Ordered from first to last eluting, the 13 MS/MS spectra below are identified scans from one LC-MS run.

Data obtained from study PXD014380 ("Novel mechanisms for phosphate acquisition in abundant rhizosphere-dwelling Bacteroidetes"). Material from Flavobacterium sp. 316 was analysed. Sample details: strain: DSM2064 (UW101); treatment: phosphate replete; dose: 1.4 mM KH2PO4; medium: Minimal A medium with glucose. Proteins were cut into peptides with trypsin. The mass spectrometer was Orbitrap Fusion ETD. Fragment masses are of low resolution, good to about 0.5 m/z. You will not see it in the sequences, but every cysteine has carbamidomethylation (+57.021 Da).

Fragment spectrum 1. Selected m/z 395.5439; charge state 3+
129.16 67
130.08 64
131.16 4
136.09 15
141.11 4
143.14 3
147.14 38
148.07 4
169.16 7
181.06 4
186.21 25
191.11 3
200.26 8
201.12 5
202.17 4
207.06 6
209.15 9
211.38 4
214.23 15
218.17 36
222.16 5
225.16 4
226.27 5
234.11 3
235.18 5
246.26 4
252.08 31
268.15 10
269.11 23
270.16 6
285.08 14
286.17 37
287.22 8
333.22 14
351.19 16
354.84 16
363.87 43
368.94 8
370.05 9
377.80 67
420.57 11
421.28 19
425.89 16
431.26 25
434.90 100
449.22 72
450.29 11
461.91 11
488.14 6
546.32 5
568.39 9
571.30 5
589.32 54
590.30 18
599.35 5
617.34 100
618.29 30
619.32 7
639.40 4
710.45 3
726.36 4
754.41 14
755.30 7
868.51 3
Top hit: ERYPAHNVAK
Match probability: 0.99
Error: +0.1 ppm
Intensity explained: 60%
Backbone bonds with an ion: 8 of 9
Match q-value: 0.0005
Order not shown by the fragments: E1-R2
Assigned peaks: 129.16: y1-H2O, 136.09: imm. Y, 147.14: y1, 218.17: y2, 225.16: b3++, 268.15: b2-H2O, 269.11: b2-NH3, 285.08: y5++, 286.17: b2, 377.80: b6++, 421.28: a3, 425.89: b7-H2O++, 431.26: y4, 434.90: b7++, 449.22: b3, 546.32: b4, 568.39: y5, 599.35: b5-H2O, 617.34: b5, 618.29: b5 M+1, 639.40: y6, 754.41: b6, 755.30: b6 M+1, 868.51: b7

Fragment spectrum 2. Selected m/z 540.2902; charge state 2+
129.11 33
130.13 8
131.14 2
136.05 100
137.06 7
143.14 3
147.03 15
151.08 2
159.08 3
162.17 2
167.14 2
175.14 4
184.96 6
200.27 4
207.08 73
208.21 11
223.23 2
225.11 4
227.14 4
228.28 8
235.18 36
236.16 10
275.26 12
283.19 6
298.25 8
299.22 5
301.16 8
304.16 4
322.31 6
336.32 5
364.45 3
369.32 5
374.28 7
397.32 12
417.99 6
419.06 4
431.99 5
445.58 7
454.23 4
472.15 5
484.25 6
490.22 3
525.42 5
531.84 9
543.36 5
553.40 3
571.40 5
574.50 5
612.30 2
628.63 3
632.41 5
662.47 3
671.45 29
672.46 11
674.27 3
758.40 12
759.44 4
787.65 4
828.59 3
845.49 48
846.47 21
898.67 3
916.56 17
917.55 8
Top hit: YASSPEAVKK
Match probability: 0.99
Error: -0.0 ppm
Intensity explained: 50%
Backbone bonds with an ion: 7 of 9
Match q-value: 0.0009
Order not shown by the fragments: P5-A7
Assigned peaks: 129.11: y1-H2O, 147.03: y1, 207.08: a2, 235.18: b2, 275.26: y2, 304.16: b3-H2O, 322.31: b3, 374.28: y3, 671.45: y6, 672.46: y6 M+1, 758.40: y7, 759.44: y7 M+1, 845.49: y8, 846.47: y8 M+1, 916.56: y9, 917.55: y9 M+1

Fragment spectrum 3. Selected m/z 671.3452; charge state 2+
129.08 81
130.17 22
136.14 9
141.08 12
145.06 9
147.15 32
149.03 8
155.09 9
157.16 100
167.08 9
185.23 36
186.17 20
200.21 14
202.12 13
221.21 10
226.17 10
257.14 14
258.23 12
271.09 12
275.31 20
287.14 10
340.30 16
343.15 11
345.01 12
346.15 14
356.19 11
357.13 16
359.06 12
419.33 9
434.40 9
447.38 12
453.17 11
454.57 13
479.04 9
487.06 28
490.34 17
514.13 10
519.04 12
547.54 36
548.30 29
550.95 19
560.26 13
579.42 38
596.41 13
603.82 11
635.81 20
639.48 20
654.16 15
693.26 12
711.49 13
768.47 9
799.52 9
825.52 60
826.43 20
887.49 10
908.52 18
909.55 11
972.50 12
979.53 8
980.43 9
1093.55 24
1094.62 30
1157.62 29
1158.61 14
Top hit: ALGGAM[Oxidation]GGYTTAKK
Match probability: 0.99
Error: +0.0 ppm
Intensity explained: 43%
Backbone bonds with an ion: 9 of 13
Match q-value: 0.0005
Order not shown by the fragments: A1-L2, G4-A5, Y9-T10, T11-A12
Assigned peaks: 129.08: y1-H2O, 136.14: imm. Y, 147.15: y1, 157.16: a2, 167.08: b2-H2O, 185.23: b2, 275.31: y2, 447.38: y4, 550.95: y11++, 579.42: y12++, 711.49: y6, 768.47: y7, 825.52: y8, 826.43: y8 M+1, 972.50: y9, 1157.62: y12, 1158.61: y12 M+1

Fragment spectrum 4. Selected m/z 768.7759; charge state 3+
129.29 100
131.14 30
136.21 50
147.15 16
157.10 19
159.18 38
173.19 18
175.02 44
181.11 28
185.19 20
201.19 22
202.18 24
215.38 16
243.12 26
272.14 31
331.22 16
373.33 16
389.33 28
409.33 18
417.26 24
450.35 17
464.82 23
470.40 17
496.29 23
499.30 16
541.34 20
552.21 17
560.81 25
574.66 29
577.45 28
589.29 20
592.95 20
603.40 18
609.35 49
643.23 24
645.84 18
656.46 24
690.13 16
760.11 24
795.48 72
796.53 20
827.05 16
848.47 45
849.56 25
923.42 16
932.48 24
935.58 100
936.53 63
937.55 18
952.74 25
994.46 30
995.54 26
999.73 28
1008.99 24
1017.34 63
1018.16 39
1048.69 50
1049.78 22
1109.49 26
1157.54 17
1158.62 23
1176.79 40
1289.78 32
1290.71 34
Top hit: SAIENTSVKVIKVSGTITVTTR
Match probability: 0.90
Error: -0.1 ppm
Intensity explained: 28%
Backbone bonds with an ion: 8 of 21
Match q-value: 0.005
Order not shown by the fragments: N5-V13, G15-I17, T18-T21
Assigned peaks: 131.14: a2, 157.10: y1-H2O, 159.18: b2, 175.02: y1, 272.14: b3, 577.45: y5, 848.47: y8, 849.56: y8 M+1, 935.58: y9, 936.53: y9 M+1, 952.74: y18++, 1017.34: y19++, 1109.49: y21++

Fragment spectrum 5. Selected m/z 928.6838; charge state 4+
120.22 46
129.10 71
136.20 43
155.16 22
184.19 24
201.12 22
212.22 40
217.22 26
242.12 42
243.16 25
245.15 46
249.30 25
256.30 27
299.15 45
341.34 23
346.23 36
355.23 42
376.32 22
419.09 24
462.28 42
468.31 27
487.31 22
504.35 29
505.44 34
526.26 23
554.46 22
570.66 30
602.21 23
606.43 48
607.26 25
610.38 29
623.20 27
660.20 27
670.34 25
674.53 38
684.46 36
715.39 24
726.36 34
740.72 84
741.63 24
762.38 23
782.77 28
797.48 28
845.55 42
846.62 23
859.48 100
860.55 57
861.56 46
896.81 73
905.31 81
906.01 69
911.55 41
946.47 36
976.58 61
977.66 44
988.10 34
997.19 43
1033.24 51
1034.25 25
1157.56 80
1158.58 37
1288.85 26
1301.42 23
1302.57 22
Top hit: FAGCYHGHSDSFLIQAGSGAVTFGSPNSPGVTEGTAK
Match probability: 0.90
Error: +0.0 ppm
Intensity explained: 31%
Backbone bonds with an ion: 11 of 36
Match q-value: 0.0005
Order not shown by the fragments: F1-S11, F12-G19, A20-F23, P26-N27, G30-V31, G34-K37
Assigned peaks: 120.22: imm. F, 129.10: y1-H2O, 136.20: imm. Y, 201.12: b2-H2O or y2-NH3, 376.32: y4, 487.31: y5-H2O, 505.44: y5, 606.43: y6, 607.26: y6 M+1, 610.38: b11++, 623.20: y13++, 762.38: y8, 859.48: y9, 946.47: y10, 997.19: b19++, 1157.56: y12, 1158.58: y12 M+1, 1301.42: y14, 1302.57: y14 M+1

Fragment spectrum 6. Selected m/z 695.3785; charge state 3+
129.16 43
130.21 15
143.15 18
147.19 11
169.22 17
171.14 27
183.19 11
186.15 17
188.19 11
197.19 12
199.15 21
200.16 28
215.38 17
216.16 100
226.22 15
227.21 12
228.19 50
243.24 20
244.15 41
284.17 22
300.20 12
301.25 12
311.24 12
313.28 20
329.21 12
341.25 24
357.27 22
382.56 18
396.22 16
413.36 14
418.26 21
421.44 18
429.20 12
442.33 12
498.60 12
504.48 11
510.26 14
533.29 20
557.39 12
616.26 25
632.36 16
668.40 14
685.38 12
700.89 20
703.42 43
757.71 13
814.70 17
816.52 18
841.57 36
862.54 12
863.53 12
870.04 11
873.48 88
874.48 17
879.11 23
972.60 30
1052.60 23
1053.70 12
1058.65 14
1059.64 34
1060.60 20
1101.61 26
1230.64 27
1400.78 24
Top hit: GGLILMGKDFPNPQGLTTPK
Match probability: 0.90
Error: +0.0 ppm
Intensity explained: 27%
Backbone bonds with an ion: 7 of 19
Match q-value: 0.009
Order not shown by the fragments: G1-L3, L5-F10, P11-N12, P13-Q14, G15-T18
Assigned peaks: 129.16: y1-H2O, 147.19: y1, 200.16: a3, 226.22: y2-H2O, 228.19: b3, 244.15: y2, 313.28: a4, 341.25: b4, 421.44: y8++, 557.39: a6, 616.26: y6, 841.57: y8, 863.53: y16-H2O++, 1052.60: y10, 1053.70: y10 M+1

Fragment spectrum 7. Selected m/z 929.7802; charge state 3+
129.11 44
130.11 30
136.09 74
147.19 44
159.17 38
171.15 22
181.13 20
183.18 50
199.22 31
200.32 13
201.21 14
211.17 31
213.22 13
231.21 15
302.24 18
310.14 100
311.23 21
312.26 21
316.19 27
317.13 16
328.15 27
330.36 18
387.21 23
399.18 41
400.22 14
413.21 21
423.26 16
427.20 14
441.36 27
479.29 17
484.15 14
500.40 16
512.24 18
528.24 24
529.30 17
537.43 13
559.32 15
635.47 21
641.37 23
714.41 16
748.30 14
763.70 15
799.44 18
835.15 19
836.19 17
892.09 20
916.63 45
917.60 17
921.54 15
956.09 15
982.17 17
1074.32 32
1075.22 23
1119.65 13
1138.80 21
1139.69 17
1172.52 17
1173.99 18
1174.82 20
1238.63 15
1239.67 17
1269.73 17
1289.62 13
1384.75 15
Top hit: LPTEAEWEYAAAADVGQREYNIYK
Match probability: 0.99
Error: -0.0 ppm
Intensity explained: 50%
Backbone bonds with an ion: 12 of 23
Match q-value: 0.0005
Order not shown by the fragments: L1-P2, W7-E8, V15-Y20, N21-I22
Assigned peaks: 129.11: y1-H2O, 136.09: imm. Y, 147.19: y1, 159.17: imm. W, 183.18: a2, 211.17: b2, 310.14: y2, 423.26: y3 or b4-H2O, 441.36: b4, 512.24: b5, 537.43: y4, 635.47: y10++, 641.37: b6, 799.44: y14++ or a7, 835.15: y15++, 916.63: y16++, 1074.32: y18++, 1119.65: b9, 1138.80: y19++, 1172.52: b10-H2O, 1173.99: y20++ or b21-H2O++, 1238.63: y21++, 1239.67: b22++, 1269.73: y10, 1384.75: y11

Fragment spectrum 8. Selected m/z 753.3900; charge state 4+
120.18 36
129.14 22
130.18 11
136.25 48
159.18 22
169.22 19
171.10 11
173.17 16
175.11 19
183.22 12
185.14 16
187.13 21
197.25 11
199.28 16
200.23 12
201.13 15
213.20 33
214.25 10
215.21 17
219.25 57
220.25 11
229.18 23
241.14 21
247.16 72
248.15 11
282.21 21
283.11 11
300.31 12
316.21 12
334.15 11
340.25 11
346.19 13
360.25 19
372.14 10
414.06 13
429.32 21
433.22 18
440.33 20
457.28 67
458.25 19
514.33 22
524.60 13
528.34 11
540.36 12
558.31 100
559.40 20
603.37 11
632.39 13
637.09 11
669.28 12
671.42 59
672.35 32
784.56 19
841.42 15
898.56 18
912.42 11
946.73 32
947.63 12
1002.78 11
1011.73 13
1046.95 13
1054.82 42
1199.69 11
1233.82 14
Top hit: VFVSLGGGSVSEGGAIRDNYFNLITPANR
Match probability: 0.99
Error: +0.0 ppm
Intensity explained: 55%
Backbone bonds with an ion: 13 of 28
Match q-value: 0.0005
Order not shown by the fragments: V1-F2, L5-G6, G7-V10, S11-E12, G13-F21, A27-N28
Assigned peaks: 120.18: imm. F, 136.25: imm. Y, 175.11: y1, 219.25: a2, 229.18: b2-H2O or y4++, 247.16: b2, 346.19: b3, 360.25: y3, 433.22: b4, 457.28: y4, 458.25: y4 M+1, 528.34: b5-H2O, 558.31: y5, 559.40: y5 M+1, 603.37: b6, 632.39: a7, 671.42: y6, 672.35: y6 M+1, 784.56: y7, 898.56: y8, 946.73: y17++, 1054.82: y19++

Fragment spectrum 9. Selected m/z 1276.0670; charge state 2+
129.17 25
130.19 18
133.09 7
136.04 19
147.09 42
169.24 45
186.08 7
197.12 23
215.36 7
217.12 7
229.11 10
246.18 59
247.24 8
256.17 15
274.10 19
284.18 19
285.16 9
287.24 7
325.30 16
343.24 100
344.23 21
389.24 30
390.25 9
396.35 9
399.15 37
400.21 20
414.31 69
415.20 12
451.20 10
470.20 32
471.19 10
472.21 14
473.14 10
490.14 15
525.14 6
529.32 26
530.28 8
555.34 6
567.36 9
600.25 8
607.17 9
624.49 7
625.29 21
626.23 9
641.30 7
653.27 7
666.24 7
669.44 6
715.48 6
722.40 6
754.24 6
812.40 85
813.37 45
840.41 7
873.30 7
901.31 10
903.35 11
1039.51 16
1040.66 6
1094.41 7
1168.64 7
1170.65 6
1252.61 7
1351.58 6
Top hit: CLDTYADFEHMEGGIPWDAPVK
Match probability: 0.99
Error: -0.0 ppm
Intensity explained: 62%
Backbone bonds with an ion: 14 of 21
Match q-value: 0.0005
Order not shown by the fragments: C1-L2, A6-H10, G13-I15
Assigned peaks: 129.17: y1-H2O, 133.09: a1, 136.04: imm. Y, 147.09: y1, 229.11: y2-NH3, 246.18: y2, 256.17: b2-H2O, 274.10: b2, 325.30: y3-H2O, 343.24: y3, 389.24: b3, 390.25: b3 M+1, 414.31: y4, 415.20: y4 M+1, 472.21: b4-H2O, 490.14: b4, 529.32: y5, 530.28: y5 M+1, 625.29: a5, 641.30: y12-H2O++, 653.27: b5, 715.48: y6, 812.40: y7, 813.37: y7 M+1, 1039.51: y10, 1040.66: y10 M+1, 1168.64: y11, 1252.61: b10

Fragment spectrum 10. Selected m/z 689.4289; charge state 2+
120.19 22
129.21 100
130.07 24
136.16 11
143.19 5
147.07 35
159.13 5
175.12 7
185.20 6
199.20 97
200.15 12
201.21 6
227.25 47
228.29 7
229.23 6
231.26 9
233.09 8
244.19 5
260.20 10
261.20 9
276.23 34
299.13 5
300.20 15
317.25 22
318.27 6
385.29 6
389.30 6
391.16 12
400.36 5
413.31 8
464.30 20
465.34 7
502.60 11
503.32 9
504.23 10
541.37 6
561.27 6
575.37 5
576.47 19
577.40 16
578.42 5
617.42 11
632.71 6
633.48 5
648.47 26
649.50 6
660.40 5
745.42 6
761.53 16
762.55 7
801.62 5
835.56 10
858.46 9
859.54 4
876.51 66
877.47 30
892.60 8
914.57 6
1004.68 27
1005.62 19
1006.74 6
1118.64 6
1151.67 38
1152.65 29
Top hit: LIFKDIALFGIK
Match probability: 0.99
Error: +0.1 ppm
Intensity explained: 71%
Backbone bonds with an ion: 10 of 11
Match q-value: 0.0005
Order not shown by the fragments: none
Assigned peaks: 120.19: imm. F, 129.21: y1-H2O, 147.07: y1, 199.20: a2, 227.25: b2, 260.20: y2, 300.20: y3-NH3, 317.25: y3, 464.30: y4, 465.34: y4 M+1, 576.47: y10++, 577.40: y5, 578.42: y5 M+1, 617.42: b5, 648.47: y6, 649.50: y6 M+1, 761.53: y7, 762.55: y7 M+1, 801.62: b7, 858.46: y8-H2O, 876.51: y8, 877.47: y8 M+1, 914.57: b8, 1004.68: y9, 1005.62: y9 M+1, 1118.64: b10, 1151.67: y10, 1152.65: y10 M+1

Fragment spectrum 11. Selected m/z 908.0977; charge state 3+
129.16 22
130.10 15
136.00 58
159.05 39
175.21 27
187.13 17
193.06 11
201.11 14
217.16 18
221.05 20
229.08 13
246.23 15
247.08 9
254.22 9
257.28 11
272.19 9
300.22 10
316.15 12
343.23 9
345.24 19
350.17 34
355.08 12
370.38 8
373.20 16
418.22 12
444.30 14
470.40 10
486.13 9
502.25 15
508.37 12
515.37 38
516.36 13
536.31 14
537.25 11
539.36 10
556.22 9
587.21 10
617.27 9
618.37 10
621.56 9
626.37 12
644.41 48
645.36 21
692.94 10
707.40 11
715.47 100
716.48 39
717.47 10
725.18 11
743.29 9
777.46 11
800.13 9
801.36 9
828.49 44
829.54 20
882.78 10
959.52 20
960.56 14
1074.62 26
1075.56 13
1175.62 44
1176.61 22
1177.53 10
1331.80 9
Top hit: YGEWLGCHM[Oxidation]IGAGVTDMIAEAVVAR
Match probability: 0.99
Error: -0.0 ppm
Intensity explained: 66%
Backbone bonds with an ion: 17 of 24
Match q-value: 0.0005
Order not shown by the fragments: Y1-G2, L5-H8, M9-A12
Assigned peaks: 136.00: imm. Y, 159.05: imm. W, 175.21: y1, 193.06: a2, 221.05: b2, 246.23: y2, 345.24: y3, 350.17: b3, 444.30: y4, 502.25: b8++, 515.37: y5, 516.36: y5 M+1, 536.31: b4, 626.37: y6-H2O, 644.41: y6, 645.36: y6 M+1, 692.94: y14-H2O++, 715.47: y7, 716.48: y7 M+1, 725.18: b13++, 828.49: y8, 829.54: y8 M+1, 959.52: y9, 960.56: y9 M+1, 1074.62: y10, 1075.56: y10 M+1, 1175.62: y11, 1176.61: y11 M+1, 1331.80: y13

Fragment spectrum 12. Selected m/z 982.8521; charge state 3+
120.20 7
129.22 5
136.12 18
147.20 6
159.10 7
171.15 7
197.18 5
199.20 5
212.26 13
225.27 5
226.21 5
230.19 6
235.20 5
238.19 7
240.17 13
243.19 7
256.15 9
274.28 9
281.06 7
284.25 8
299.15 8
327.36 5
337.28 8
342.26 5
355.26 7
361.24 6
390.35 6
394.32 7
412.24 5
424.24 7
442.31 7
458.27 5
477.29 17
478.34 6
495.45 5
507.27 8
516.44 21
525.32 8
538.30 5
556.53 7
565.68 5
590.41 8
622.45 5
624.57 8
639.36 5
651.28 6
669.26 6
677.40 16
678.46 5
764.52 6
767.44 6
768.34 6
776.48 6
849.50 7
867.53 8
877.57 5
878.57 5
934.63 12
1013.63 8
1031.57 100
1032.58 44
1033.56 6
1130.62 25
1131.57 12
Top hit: GSIPNSLLNQVDTSFGSVVPGTVSISGSVK
Match probability: 0.90
Error: -0.0 ppm
Intensity explained: 55%
Backbone bonds with an ion: 11 of 29
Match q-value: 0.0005
Order not shown by the fragments: G1-P4, N5-V18, G27-V29
Assigned peaks: 120.20: imm. F, 147.20: y1, 230.19: a3, 240.17: b3-H2O, 337.28: b4-H2O, 355.26: b4, 390.35: y4, 477.29: y5, 478.34: y5 M+1, 516.44: y11++, 538.30: b6-H2O, 590.41: y6, 677.40: y7, 764.52: b8-H2O, 776.48: y8, 877.57: y9, 934.63: y10, 1013.63: y11-H2O, 1031.57: y11, 1032.58: y11 M+1, 1130.62: y12, 1131.57: y12 M+1

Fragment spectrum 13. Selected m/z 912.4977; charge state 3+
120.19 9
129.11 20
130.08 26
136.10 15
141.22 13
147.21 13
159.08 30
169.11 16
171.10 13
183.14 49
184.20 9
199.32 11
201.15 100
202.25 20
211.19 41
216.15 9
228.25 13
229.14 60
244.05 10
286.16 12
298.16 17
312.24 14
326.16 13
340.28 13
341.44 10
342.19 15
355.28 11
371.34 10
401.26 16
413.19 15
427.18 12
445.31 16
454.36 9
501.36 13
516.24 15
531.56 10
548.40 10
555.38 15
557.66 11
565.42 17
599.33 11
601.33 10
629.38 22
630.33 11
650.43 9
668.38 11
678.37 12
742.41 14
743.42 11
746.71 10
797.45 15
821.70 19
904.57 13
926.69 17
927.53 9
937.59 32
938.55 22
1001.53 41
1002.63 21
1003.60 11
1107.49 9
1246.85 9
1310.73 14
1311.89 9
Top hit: DILGDDPLTDKIEPIVPAEM[Oxidation]ALLIK
Match probability: 0.90
Error: -0.1 ppm
Intensity explained: 40%
Backbone bonds with an ion: 7 of 24
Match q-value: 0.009
Order not shown by the fragments: D1-I2, G4-D6, P7-V16, A18-M20, A21-I24
Assigned peaks: 129.11: y1-H2O, 130.08: y1-NH3, 147.21: y1, 201.15: a2, 211.19: b2-H2O, 229.14: b2, 342.19: b3, 355.28: y3-H2O, 501.36: y9++, 557.66: y5, 601.33: a6, 629.38: b6, 630.33: b6 M+1, 904.57: y8, 1001.53: y9, 1002.63: y9 M+1, 1310.73: y12 or y24++